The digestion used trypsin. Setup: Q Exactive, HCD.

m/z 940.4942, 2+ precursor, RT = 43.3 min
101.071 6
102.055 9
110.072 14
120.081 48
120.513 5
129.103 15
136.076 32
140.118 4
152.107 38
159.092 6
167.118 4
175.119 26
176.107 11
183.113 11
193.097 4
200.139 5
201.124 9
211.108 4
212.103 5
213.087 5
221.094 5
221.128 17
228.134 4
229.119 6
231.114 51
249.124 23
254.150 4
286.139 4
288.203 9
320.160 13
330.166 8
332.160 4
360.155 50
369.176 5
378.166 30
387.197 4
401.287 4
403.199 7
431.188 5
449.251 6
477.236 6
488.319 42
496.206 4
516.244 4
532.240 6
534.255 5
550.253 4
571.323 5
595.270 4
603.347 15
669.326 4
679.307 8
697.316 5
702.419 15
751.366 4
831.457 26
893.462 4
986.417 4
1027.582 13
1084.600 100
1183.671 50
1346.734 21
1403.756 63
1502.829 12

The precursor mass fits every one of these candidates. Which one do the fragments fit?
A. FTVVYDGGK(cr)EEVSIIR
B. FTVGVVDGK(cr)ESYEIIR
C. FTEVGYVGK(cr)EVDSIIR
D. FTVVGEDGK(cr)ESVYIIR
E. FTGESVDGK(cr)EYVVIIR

The answer is C. Count the b and y ions that match: 5 for A, 5 for B, 18 for C, 4 for D and 4 for E.

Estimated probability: 0.99
Ion assignments: 175.119 (y1); 288.203 (y2); 401.287 (y3); 488.319 (y4); 603.347 (y5); 702.419 (y6); 831.457 (y7); 1027.582 (y8); 1084.600 (y9); 1183.671 (y10); 1346.734 (y11); 1403.756 (y12); 1502.829 (y13); 249.124 (b2); 378.166 (b3); 477.236 (b4); 534.255 (b5); 697.316 (b6); 231.114 (b2-H2O); 360.155 (b3-H2O); 516.244 (b5-H2O); 679.307 (b6-H2O); 221.128 (a2); 669.326 (a6); 183.113 (int(SI-H2O)); 193.097 (int(GY-CO)); 201.124 (int(SI)); 211.108 (int(EV-H2O)); 221.094 (int(GY)); 229.119 (int(EV)); 254.150 (int(GK(cr))); 286.139 (int(EVG)); 320.160 (int(VGY)); 330.166 (int(TEV)); 102.055 (Imm-E); 120.081 (Imm-F); 136.076 (Imm-Y)